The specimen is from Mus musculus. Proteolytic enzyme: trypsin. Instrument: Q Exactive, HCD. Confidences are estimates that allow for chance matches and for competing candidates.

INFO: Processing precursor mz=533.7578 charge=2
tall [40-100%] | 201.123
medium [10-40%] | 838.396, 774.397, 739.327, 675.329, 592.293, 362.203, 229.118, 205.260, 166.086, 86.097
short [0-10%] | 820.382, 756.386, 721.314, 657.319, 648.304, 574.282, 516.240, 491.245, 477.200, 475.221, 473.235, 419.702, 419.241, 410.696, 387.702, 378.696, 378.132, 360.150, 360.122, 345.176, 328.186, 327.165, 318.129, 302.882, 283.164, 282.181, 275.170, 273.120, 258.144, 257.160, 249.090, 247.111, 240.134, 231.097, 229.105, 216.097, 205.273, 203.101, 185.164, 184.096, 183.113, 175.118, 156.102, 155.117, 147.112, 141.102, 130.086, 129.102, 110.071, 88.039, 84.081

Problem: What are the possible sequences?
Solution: DIVM(+15.99)TQ(+0.98)SQK (99%)

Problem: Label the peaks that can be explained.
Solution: 84.081 = immonium K-NH3, 86.097 = immonium L/I, 88.039 = a1, 129.102 = y1-H2O, 130.086 = y1-NH3, 147.112 = y1, 201.123 = a2, 203.101 = internal-TQ(+0.98)-CO, 216.097 = internal-SQ, 229.118 = b2, 231.097 = internal-TQ(+0.98), 247.111 = internal-VM(+15.99), 249.090 = internal-M(+15.99)T, 257.160 = y2-H2O, 258.144 = y2-NH3, 275.170 = y2, 318.129 = internal-TQ(+0.98)S, 328.186 = b3, 345.176 = y3-NH3, 360.122 = internal-M(+15.99)TQ(+0.98)-H2O, 362.203 = y3, 378.132 = internal-M(+15.99)TQ(+0.98), 387.702 = y7-CH4SO 2+, 410.696 = y7-H2O 2+, 419.702 = y7 2+, 473.235 = y4-H2O, 475.221 = b4, 477.200 = internal-VM(+15.99)TQ(+0.98), 491.245 = y4, 574.282 = y5-H2O, 592.293 = y5, 675.329 = y6-CH4SO, 721.314 = y6-H2O, 739.327 = y6, 774.397 = y7-CH4SO, 820.382 = y7-H2O, 838.396 = y7

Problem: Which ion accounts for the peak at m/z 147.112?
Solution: The peak at m/z 147.112 is the ion y1, which here means the last residue (K), charge 1+.

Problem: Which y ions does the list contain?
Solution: y1, y2, y3, y4, y5, y6 and y7.